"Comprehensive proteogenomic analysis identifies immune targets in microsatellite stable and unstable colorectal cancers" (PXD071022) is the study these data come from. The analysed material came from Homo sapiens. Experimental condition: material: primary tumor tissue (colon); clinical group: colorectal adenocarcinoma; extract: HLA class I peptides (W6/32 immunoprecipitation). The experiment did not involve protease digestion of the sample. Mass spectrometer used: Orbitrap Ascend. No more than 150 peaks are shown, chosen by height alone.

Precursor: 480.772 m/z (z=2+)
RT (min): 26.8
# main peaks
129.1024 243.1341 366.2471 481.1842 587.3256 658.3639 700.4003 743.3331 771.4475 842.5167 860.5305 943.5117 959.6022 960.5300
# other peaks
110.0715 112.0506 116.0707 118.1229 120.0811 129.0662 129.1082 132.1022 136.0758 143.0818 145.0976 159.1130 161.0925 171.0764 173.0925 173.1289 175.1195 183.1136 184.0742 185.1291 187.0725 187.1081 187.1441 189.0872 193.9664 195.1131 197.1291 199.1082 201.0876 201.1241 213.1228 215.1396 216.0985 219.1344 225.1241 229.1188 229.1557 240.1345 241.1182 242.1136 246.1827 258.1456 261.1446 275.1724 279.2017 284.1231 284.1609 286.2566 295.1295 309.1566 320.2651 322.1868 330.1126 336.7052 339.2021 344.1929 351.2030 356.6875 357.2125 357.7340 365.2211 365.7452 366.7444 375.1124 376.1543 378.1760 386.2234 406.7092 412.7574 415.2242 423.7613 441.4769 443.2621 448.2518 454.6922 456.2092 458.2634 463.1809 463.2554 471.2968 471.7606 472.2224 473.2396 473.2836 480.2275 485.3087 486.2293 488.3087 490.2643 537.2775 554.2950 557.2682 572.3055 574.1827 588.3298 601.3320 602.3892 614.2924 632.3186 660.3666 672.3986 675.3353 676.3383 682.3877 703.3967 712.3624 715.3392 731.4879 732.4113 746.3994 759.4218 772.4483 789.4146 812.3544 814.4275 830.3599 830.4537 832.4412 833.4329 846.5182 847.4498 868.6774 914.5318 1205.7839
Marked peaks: 132.10 (y1), 261.14 (y2), 488.31 (y4), 703.40 (y6), 832.44 (y7), 258.15 (b2), 473.24 (b4), 601.33 (b5), 700.40 (b6), 415.22 (b7²⁺), 243.13 (y2-H2O), 814.43 (y7-H2O), 240.13 (b2-H2O), 241.12 (b2-NH3), 456.21 (b4-NH3), 682.39 (b6-H2O), 406.71 (b7-NH3²⁺)
Hits:
- KESQKVEL	strong
Elemental formula: C41H73N11O15; Calculated mass: 959.5288 Da; Intensity explained: 12%; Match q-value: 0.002; From protein: DNA replication licensing factor MCM3 (MCM3, P25205); Location: 732-739